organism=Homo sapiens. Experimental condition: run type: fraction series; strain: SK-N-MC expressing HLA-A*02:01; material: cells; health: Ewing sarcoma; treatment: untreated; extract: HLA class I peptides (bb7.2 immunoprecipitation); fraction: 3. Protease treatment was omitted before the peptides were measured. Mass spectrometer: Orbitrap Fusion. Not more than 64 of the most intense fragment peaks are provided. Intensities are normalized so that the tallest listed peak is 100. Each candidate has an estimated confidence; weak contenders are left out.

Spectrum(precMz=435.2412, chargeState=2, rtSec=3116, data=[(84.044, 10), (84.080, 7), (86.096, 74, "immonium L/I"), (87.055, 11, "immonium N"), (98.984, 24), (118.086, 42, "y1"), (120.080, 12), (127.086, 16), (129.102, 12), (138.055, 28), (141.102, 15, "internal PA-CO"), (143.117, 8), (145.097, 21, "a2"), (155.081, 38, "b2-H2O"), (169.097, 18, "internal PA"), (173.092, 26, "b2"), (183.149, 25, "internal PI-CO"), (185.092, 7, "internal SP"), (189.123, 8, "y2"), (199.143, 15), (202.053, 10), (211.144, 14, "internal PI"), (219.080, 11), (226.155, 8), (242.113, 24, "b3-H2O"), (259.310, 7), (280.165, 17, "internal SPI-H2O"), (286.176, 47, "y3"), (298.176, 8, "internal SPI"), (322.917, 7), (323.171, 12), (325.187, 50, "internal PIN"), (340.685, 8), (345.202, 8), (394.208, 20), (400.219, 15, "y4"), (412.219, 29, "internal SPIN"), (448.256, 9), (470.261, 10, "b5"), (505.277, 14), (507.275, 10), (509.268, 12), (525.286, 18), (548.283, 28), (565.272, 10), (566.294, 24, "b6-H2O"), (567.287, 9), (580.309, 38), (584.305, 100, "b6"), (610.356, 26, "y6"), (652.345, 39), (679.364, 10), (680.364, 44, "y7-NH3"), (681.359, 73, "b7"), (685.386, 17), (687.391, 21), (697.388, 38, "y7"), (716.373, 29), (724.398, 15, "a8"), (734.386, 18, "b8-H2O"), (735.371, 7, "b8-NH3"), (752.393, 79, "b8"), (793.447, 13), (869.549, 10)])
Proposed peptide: ATSPINPAV, 99%
Modifications: none
Monoisotopic mass: 868.4654 Da
Matched intensity: 64%
Source protein: Neural cell adhesion molecule L1 (L1CAM, P32004)
Residues: 1246-1254
Species: Homo sapiens
Precursor neutral mass: 868.468 Da
Order not fixed by the main ion series: A1-T2, P4-I5